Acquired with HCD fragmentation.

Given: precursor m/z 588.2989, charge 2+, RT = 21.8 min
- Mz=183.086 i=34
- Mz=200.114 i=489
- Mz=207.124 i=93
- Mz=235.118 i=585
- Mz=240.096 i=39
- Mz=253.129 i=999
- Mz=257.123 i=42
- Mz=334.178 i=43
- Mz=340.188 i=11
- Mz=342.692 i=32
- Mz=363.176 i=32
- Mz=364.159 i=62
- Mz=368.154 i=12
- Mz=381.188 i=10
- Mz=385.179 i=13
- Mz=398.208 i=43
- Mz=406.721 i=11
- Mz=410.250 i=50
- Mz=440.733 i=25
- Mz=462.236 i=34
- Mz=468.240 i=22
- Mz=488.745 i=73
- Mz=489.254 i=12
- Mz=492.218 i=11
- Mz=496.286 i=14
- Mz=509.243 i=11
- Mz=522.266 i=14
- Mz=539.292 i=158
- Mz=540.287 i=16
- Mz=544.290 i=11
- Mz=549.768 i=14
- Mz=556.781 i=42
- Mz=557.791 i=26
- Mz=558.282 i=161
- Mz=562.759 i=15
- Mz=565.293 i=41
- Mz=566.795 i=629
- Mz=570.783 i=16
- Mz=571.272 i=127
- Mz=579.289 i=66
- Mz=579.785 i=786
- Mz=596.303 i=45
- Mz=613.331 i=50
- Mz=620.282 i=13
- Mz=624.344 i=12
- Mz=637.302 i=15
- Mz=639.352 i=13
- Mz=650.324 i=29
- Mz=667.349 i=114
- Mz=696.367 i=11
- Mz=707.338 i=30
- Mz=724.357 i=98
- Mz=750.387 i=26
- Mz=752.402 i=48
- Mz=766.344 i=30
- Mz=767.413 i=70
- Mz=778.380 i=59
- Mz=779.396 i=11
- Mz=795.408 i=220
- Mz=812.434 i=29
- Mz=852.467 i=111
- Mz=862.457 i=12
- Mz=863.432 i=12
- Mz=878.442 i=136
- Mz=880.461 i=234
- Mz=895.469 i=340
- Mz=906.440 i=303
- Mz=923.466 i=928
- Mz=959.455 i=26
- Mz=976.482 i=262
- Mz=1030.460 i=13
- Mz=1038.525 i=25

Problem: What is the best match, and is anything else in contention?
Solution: (carb)-RPLEQQQPH
Conf.: 99%

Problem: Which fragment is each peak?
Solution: 253.13 [y2], 381.19 [y3], 509.24 [y4], 637.30 [y5], 766.34 [y6], 976.48 [y8], 488.75 [y8++], 200.11 [b1], 410.25 [b3], 539.29 [b4], 667.35 [b5], 334.18 [b5++], 795.41 [b6], 398.21 [b6++], 923.47 [b7], 462.24 [b7++], 235.12 [y2-H2O], 363.18 [y3-H2O], 364.16 [y3-NH3], 492.22 [y4-NH3], 620.28 [y5-NH3], 959.46 [y8-NH3], 522.27 [b4-NH3], 650.32 [b5-NH3], 778.38 [b6-NH3], 906.44 [b7-NH3], 639.35 [a5], 767.41 [a6], 895.47 [a7], 579.29 [precursor-H2O++], 579.79 [precursor-NH3++], 257.12 [internal-QQ], 340.19 [internal-PLE], 385.18 [internal-QQQ], 596.30 [internal-PLEQQ], 724.36 [internal-PLEQQQ]